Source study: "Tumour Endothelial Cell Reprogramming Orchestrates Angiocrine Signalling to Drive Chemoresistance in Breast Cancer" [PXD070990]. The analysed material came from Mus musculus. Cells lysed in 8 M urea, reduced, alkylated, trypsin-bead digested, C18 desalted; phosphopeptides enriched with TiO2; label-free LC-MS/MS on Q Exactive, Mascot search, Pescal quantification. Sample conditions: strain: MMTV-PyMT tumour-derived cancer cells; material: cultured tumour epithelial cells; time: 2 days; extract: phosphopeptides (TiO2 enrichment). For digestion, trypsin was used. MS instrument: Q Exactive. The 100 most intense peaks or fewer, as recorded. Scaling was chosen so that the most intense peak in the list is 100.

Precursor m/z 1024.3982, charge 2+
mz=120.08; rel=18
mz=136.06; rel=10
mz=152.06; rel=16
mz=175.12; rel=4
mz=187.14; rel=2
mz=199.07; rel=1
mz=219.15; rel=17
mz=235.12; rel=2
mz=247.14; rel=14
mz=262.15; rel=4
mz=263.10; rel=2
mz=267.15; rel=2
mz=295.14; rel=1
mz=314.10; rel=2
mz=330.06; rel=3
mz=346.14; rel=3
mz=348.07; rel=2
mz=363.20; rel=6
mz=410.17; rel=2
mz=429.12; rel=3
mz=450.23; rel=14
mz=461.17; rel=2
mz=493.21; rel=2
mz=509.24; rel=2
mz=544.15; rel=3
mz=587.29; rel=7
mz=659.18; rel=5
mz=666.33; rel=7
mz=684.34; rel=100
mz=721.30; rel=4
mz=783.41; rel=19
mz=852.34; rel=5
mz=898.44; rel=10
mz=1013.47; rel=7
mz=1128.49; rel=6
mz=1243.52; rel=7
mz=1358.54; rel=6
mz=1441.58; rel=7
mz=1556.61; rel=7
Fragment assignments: [(175.12, "y1+"), (262.15, "y2+"), (363.20, "y3+"), (450.23, "y4+"), (587.29, "y5+"), (684.34, "y6+"), (783.41, "y7+"), (898.44, "y8+"), (1013.47, "y9+"), (1128.49, "y10+"), (1243.52, "y11+"), (1358.54, "y12+"), (247.14, "b2+"), (509.24, "b4+"), (666.33, "y6-H2O+"), (1441.58, "y13-H3PO4+"), (721.30, "y13-H3PO4++"), (1556.61, "y14-H3PO4+"), (852.34, "y15-H3PO4++"), (219.15, "a2+"), (235.12, "int PH"), (263.10, "int FD"), (267.15, "int FF-CO"), (295.14, "int FF"), (410.17, "int FFD"), (120.08, "imm F")]
Match: VFFDT(+79.97)DDDDDVPHSTSR
Est. probability: 99%
Molecular formula: C83H119N22O37P; Calculated monoisotopic mass: 2046.7844 Da; Mass error: -1.3 ppm; Cleavages seen: 14 of 16; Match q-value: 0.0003; Protein match: E3 ubiquitin-protein ligase Praja-1 (Pja1, O55176); Taxon: Mus musculus; Precursor neutral mass: 2046.782 Da; Order not fixed by the main ion series: V1-F2, F3-D4